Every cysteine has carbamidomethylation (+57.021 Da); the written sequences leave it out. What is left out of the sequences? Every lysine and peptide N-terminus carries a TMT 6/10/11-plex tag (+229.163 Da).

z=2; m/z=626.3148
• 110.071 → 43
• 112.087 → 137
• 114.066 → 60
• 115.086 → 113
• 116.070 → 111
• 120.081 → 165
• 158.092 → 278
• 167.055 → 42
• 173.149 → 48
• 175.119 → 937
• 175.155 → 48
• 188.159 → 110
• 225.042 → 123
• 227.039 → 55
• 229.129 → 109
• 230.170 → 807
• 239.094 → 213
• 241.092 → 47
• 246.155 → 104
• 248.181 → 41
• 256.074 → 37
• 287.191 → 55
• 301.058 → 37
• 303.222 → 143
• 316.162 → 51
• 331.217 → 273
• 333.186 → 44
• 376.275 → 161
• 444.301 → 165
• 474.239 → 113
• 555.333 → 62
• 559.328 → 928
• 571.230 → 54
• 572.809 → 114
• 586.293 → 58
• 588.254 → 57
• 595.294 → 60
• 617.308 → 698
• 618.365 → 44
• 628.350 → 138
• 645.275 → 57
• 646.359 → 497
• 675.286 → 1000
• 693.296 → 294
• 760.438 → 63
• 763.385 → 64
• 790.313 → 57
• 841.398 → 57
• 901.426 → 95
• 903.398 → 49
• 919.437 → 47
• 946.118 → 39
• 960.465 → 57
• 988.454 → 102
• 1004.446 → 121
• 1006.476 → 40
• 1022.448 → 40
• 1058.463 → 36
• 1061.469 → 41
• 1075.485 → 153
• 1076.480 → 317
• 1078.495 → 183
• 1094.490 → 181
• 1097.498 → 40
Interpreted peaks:
112.087,R-NH3 immonium
158.092,y1-NH3+
175.119,y1+
229.129,y2-NH3+
230.170,intact tag
246.155,y2+
303.222,a1+
316.162,y3-NH3+
331.217,b1+
333.186,y3+
444.301,b2+
559.328,b3+
588.254,y5-H2O+
617.308,p-H2O++
618.365,a4+
628.350,b4-H2O+
646.359,b4+
675.286,y6-H2O+
693.296,y6+
790.313,y7-H2O+
901.426,b6-H2O+
903.398,y8-H2O+
919.437,b6+
988.454,b7-H2O+
1006.476,b7+
Interpretation: TLDSP(+15.99)CSAR 90%
Modified residues: oxidation on P5; Elemental formula: C47[13C]4H87N14[15N]O19S; Mass error: +1.8 ppm; Explained intensity: 67%; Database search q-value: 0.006; From protein: Uncharacterized protein (CHLRE_12g545850v5, A8IY81); Organism: Chlamydomonas reinhardtii; Precursor neutral mass: 1250.615 Da; Residues the ladder does not order: P5-C6

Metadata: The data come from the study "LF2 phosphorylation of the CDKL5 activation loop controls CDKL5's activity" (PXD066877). The sample material stems from Chlamydomonas reinhardtii. Sample details: method: TMT 6-plex, Q Exactive Plus. The digestion used trypsin. The technique used to fragment the peptides was HCD.